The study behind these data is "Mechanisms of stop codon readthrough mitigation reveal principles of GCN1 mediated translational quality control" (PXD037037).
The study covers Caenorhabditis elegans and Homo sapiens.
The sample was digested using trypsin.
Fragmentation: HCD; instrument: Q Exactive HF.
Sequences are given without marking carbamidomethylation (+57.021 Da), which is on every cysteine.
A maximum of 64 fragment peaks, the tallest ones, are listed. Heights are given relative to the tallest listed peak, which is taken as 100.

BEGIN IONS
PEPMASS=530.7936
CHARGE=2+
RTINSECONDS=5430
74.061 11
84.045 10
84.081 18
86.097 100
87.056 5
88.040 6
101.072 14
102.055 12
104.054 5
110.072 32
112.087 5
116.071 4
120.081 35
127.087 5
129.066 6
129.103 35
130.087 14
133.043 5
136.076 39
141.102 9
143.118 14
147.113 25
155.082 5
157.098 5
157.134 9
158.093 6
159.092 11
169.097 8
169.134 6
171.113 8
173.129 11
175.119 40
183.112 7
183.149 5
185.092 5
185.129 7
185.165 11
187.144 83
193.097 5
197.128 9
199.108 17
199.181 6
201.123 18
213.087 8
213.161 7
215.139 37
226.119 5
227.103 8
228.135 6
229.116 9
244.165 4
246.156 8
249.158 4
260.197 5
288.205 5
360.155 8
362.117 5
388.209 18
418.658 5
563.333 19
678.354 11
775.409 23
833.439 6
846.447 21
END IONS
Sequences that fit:
- TIAPDFIQR (firm)
Mods: none
Chemical formula: C48H77N13O14
Theoretical neutral mass: 1059.5713 Da
Explained intensity: 55%
Cleavages seen: 5 of 8
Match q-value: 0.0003
Source protein: Ig-like domain-containing protein (CELE_F21C10.7, Q19663)
Protein's organism: Caenorhabditis elegans
Observed mass: 1059.573 Da
Residues whose order the peaks leave open: T1-I2, F6-Q8
Annotated peaks: a(1) = 74.06, imm. Q-17 = 84.05, imm. L/I = 86.10, imm. D = 88.04, imm. Q = 101.07, imm. R-17 = 112.09, imm. F = 120.08, int AP-28 = 141.10, int IA-28 = 157.13, y(1)-17 = 158.09, int AP = 169.10, y(1) = 175.12, int PD-28 = 185.09, int IA = 185.13, a(2) = 187.14, b(2)-18 = 197.13, int PD = 213.09, b(2) = 215.14, int PDF = 360.16, y(6)(2+) = 388.21, y(4) = 563.33, y(5) = 678.35, y(6) = 775.41, y(7) = 846.45